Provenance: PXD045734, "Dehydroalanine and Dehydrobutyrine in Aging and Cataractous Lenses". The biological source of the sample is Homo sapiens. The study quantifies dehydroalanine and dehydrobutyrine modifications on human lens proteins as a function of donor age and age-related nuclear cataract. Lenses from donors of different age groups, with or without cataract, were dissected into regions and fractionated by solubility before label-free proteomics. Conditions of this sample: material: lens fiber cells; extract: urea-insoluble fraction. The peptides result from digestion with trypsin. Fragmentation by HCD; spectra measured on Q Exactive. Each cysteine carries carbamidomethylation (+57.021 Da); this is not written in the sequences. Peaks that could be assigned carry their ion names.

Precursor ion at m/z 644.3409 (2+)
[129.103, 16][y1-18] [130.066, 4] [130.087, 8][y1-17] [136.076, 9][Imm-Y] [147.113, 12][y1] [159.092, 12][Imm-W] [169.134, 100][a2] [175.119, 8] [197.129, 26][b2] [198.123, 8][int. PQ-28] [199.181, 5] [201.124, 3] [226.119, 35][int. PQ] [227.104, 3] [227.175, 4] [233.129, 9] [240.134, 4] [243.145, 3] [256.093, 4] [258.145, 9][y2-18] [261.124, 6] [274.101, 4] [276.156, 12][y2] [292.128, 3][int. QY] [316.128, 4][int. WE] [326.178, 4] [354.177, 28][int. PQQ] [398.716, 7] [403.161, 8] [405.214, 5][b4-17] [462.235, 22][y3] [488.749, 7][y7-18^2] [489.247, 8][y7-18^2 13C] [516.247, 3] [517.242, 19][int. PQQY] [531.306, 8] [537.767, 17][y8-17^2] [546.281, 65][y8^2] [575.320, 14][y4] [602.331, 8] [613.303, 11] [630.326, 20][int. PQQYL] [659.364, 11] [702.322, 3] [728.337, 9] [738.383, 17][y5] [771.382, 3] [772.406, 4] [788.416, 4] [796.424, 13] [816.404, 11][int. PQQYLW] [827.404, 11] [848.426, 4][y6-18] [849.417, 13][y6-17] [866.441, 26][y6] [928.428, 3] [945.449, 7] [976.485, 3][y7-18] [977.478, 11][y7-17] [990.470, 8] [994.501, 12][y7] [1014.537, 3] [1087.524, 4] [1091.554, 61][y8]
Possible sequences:
  PVPQQYLWEK - confident, 99%
PTMs: none
Precursor error: +1.0 ppm
Protein: Cell adhesion molecule 3 (CADM3, Q8N126)
Taxon: Homo sapiens
Specificity: one end was not made by the enzyme
Residues the ladder does not order: P1-V2